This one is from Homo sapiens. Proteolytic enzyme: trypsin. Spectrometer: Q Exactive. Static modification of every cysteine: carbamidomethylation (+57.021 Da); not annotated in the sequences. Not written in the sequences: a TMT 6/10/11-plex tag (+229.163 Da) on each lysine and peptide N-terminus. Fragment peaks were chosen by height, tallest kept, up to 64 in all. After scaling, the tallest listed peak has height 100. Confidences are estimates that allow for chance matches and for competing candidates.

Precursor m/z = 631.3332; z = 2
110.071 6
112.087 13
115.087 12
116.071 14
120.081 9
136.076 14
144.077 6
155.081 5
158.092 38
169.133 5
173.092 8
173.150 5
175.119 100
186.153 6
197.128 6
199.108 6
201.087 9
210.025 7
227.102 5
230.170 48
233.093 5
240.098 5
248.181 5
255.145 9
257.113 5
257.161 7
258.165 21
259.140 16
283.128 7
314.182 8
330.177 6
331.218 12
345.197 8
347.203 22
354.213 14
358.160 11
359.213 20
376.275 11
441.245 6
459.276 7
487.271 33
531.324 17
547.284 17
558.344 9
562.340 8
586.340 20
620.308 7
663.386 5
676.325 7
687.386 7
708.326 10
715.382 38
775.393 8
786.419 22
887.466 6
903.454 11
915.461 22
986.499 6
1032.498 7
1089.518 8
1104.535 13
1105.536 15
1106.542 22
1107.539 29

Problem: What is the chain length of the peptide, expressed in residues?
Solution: Its length is 9 residues.

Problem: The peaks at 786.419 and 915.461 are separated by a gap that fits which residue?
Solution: The gap is 129.042, which matches glutamate (E), residue mass 129.043.

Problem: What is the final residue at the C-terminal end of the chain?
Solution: Arginine, symbol R.

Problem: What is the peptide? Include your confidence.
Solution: EQVEAEATR
Estimated probability: 99%
Alternatives: none

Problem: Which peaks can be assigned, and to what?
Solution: 112.087 [immonium R-NH3]; 155.081 [int(AT-H2O)]; 158.092 [y_1-NH3]; 173.092 [int(AT)]; 175.119 [y_1]; 201.087 [int(EA)]; 230.170 [cleaved tag]; 259.140 [y_2-NH3]; 330.177 [y_3-NH3]; 331.218 [a_1]; 347.203 [y_3]; 359.213 [b_1]; 459.276 [a_2]; 487.271 [b_2]; 547.284 [y_5]; 558.344 [a_3]; 586.340 [b_3]; 676.325 [y_6]; 687.386 [a_4]; 715.382 [b_4]; 775.393 [y_7]; 786.419 [b_5]; 887.466 [a_6]; 903.454 [y_8]; 915.461 [b_6]; 986.499 [b_7]

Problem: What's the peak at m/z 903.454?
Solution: You are looking at y_8 at m/z 903.454, which corresponds to the last 8 residues (QVEAEATR), charge 1+.